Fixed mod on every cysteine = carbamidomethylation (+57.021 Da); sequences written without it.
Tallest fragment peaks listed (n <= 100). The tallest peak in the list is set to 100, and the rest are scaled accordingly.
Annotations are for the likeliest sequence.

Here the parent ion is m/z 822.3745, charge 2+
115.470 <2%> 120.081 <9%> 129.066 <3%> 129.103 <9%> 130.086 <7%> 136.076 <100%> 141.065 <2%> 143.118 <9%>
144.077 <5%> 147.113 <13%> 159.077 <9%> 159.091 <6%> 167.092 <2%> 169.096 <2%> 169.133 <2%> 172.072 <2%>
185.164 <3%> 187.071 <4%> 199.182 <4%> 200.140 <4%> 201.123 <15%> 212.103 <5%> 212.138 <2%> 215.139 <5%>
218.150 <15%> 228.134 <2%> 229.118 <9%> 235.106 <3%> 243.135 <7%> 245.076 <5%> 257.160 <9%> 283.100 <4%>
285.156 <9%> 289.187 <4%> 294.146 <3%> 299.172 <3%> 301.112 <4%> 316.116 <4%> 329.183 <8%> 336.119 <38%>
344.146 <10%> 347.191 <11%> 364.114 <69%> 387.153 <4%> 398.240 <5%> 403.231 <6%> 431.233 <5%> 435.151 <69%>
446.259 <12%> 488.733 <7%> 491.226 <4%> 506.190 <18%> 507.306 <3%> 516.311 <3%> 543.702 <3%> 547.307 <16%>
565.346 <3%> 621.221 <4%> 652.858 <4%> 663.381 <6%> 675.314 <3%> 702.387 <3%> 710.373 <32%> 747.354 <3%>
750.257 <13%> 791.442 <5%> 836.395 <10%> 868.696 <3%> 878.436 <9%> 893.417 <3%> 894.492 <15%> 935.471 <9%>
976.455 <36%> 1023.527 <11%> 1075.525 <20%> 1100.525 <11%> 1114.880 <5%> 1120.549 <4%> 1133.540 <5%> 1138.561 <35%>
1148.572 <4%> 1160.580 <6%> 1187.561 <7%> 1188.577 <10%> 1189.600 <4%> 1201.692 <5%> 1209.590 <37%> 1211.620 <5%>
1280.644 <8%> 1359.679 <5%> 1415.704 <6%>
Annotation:
147.113,y1 +K
218.150,y2 +A
347.191,y3 +E
446.259,y4 +V
547.307,y5 +T
710.373,y6 +Y
894.492,y8 +AL
1023.527,y9 +E
1138.561,y10 +D
1209.590,y11 +A
1280.644,y12 +A
364.114,b3 +(fo)-GDY
435.151,b4 +A
506.190,b5 +A
621.221,b6 +D
750.257,b7 +E
129.103,y1-H2O
130.086,y1-NH3
200.140,y2-H2O
201.123,y2-NH3
329.183,y3-H2O
403.231,y7-H2O 2+
1120.549,y10-H2O
336.119,a3
159.077,int(AD-CO)
187.071,int(AD)
229.118,int(VE)
235.106,int(YA)
245.076,int(DE)
316.116,int(ADE)
387.153,int(AADE)
136.076,imm Y
Top candidate: (fo)-GDYAADEALYTVEAK (0.90)
Mods: formylation on the N-terminus; Molecular formula: C72H106N16O28; Theoretical neutral mass: 1642.7362 Da; Mass error: -1.1 ppm; Explained intensity: 64%; Bond coverage: 11 of 14; Order not shown by the fragments: G1-Y3, A8-L9

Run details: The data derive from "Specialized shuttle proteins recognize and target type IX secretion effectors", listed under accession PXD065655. Source organism: Flavobacterium johnsoniae. Experimental condition: strain: CJ1827 (streptomycin-resistant derivative of ATCC 17061); material: cell lysate; medium: Casitone Yeast Extract (CYE); extract: anti-GFP co-immunoprecipitation after DSSO cross-linking. The proteins underwent trypsin digestion. Tandem mass spectra were obtained on Q Exactive Plus. The peak lists were processed by MaxQuant, which moves fragments of known charge to their 1+ m/z.